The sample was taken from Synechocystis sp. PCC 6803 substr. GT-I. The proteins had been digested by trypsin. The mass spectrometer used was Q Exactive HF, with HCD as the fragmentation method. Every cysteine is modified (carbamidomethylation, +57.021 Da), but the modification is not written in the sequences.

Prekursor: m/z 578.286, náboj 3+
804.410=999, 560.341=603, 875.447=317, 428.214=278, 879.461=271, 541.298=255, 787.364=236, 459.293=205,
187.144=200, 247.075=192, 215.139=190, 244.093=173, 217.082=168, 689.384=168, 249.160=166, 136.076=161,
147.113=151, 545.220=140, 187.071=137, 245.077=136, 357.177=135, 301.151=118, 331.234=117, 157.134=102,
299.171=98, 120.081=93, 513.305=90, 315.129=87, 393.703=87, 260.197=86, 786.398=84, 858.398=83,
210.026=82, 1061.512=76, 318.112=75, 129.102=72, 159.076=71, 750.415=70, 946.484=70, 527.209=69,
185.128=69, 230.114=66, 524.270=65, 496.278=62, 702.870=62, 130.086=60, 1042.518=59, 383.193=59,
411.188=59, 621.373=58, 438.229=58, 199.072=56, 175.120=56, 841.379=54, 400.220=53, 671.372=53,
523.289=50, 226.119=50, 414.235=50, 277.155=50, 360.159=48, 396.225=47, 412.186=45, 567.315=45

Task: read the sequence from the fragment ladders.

From precursor m/z 578.286 and charge 3+, the neutral mass comes to 1731.836 Da.

y series, read from the C-terminus, starting from water plus a proton (19.018):
y1 147.113: +128.095 = K
y2 260.197: +113.084 = L/I
y3 331.234: +71.037 = A
y ion 459.293: +128.059 = tentatively Q, or A + G, order unknown
y ion 560.341: +101.048 = T
y ion 689.384: +129.043 = E
y ion 804.410: +115.026 = a gap consistent with D
y ion 875.447: +71.037 = A
y ion 946.484: +71.037 = A
y ion 1061.512: +115.028 = D
From the last y ion to the intact peptide (MH+): 671.33 = residues left unassigned

The b series goes from the N-terminus, and its starting value is a proton (1.007):
b2 185.128: +184.121 = tentatively A + L/I, order unknown
b3 299.171: +114.043 = N
b4 428.214: +129.043 = E
b5 541.298: +113.084 = L/I
b7 787.364: +246.066 = tentatively D + M, order unknown
b8 858.398: +71.034 = A

The complement of y 1061.512 lies 131.04 from b 541.298: M

Sequence with mass gaps: [gap 184.121]NELMDAA[gap 115.026]ET[gap 128.059]ALK. L = Leu or Ile.

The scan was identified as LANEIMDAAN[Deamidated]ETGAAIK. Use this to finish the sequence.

- LA: calculated 184.121, observed 184.121
- N[Deamidated]: calculated 115.027, observed 115.026
- GA: calculated 128.059, observed 128.059
Its calculated mass is 1731.835 Da, and the precursor gives 1731.836.

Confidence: 99%
What each peak is: 129.10 -> y1-18; 130.09 -> y1-17; 147.11 -> y1; 157.13 -> a2; 159.08 -> internal TG; 185.13 -> b2; 187.07 -> internal DA; 217.08 -> internal N[Deamidated]E-28; 230.11 -> internal TGA; 244.09 -> internal NE; 245.08 -> internal N[Deamidated]E; 247.08 -> internal MD; 260.20 -> y2; 299.17 -> b3; 301.15 -> internal TGAA; 315.13 -> internal ANE; 318.11 -> internal MDA; 331.23 -> y3; 357.18 -> internal NEI; 360.16 -> internal IMD; 393.70 -> y8-18^2+; 400.22 -> a4; 411.19 -> b4-17; 428.21 -> b4; 438.23 -> y9^2+; 459.29 -> y5; 513.31 -> a5; 523.29 -> b5-18; 524.27 -> b5-17; 541.30 -> b5; 560.34 -> y6; 671.37 -> y7-18; 689.38 -> y7; 786.40 -> y8-18; 787.36 -> b7; 804.41 -> y8; 841.38 -> b8-17; 858.40 -> b8; 875.45 -> y9; 946.48 -> y10; 1061.51 -> y11